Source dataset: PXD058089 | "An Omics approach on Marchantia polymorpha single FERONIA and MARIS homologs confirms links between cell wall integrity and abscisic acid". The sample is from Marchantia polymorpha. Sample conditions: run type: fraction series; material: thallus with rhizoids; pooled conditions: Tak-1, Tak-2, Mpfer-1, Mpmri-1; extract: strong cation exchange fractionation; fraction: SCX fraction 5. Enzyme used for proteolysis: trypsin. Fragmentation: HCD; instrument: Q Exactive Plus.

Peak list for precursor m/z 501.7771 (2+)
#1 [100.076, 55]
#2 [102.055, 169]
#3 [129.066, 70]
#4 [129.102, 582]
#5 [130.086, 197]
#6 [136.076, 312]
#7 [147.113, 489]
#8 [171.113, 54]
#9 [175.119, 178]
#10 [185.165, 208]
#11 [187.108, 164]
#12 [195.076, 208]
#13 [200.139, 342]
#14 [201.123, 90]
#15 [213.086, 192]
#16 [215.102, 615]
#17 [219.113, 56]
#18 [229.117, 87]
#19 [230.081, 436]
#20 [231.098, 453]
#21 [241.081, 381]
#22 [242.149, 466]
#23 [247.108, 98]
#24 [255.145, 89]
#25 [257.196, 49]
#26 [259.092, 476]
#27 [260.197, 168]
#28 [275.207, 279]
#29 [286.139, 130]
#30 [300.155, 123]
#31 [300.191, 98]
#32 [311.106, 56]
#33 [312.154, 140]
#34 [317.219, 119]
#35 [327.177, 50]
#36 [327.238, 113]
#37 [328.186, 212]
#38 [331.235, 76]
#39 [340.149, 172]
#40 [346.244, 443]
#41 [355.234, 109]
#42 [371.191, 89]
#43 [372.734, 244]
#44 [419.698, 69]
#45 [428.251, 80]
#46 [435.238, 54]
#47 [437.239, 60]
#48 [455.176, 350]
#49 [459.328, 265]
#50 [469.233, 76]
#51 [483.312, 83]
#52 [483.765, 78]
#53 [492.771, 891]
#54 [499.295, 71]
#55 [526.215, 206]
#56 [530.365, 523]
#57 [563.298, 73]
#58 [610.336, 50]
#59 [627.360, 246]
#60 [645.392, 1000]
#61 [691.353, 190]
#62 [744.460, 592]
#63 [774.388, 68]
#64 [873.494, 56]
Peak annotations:
mz,ion
102.055,a_1
129.102,y_1-H2O
130.086,y_1-NH3
147.113,y_1
187.108,int. VD-CO
200.139,int. AK
201.123,int. EV-CO
215.102,int. VD
229.117,int. EV
231.098,a_2
241.081,b_2-H2O
257.196,y_2-H2O
259.092,b_2
275.207,y_2
286.139,int. VDA
300.155,int. DAI
340.149,b_3-H2O
346.244,y_3
371.191,int. DAIA
372.734,y_7++
428.251,y_8-H2O++
455.176,b_4-H2O
459.328,y_4
492.771,parent-H2O++
526.215,b_5-H2O
530.365,y_5
645.392,y_6
744.460,y_7
873.494,y_8
Top candidate: EEVDAIAKK (99%)
Modified residues: none | Formula: C43H75N11O16 | Calculated monoisotopic mass: 1001.5393 Da | Error: +0.3 ppm | Explained intensity: 67% | Cleavages seen: 8 of 8 | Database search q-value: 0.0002 | Protein: Uncharacterized protein (AXG93_1712s1150, A0A176VYW6) | Location: 176-184 | Species: Marchantia polymorpha | Precursor neutral mass: 1001.540 Da